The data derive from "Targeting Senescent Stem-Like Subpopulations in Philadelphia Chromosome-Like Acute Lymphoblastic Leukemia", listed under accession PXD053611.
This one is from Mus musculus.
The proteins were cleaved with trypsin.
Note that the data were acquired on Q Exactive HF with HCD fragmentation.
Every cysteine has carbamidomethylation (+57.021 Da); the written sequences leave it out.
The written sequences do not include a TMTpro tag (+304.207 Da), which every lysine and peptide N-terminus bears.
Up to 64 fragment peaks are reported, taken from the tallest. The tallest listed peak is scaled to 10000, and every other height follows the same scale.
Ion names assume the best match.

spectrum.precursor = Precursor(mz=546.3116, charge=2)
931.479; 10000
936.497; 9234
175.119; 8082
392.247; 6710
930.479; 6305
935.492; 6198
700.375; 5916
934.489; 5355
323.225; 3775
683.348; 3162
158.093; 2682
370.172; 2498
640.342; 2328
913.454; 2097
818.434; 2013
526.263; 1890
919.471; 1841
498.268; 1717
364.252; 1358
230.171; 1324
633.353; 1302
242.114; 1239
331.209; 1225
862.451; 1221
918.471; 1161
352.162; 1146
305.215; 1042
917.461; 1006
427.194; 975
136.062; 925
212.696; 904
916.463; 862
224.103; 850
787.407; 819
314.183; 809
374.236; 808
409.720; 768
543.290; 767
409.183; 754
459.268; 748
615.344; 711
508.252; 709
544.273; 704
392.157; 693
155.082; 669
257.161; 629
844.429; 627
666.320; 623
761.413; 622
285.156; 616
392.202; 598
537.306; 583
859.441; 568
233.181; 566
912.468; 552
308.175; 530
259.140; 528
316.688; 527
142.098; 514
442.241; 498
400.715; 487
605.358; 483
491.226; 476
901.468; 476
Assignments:
158.093 → y1-NH3
175.119 → y1
224.103 → PGS-H2O internal
242.114 → PGS internal
257.161 → y2-NH3
285.156 → QGV internal
305.215 → cleaved tag
314.183 → y3-NH3
331.209 → y3
364.252 → a1
370.172 → PGSQ internal
392.247 → b1
427.194 → PGSQG internal
442.241 → y4-NH3
459.268 → y4
526.263 → PGSQGV internal
537.306 → parent-H2O(2+)
605.358 → a4
615.344 → b4-H2O
633.353 → b4
683.348 → y7-NH3
700.375 → y7
761.413 → b5
818.434 → b6
Assignment: SPGSQGVR, 99%
Elemental formula: C39[13C]7H79N13[15N]2O15
Calculated mass: 1090.6056 Da
Precursor mass error: +2.8 ppm
Bond coverage: 5 of 7
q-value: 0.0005
Protein: NADH dehydrogenase [ubiquinone] 1 alpha subcomplex subunit 2 (Ndufa2, Q9CQ75)
Location: 27-34
Organism: Mus musculus
Order taken from the database: P2-S4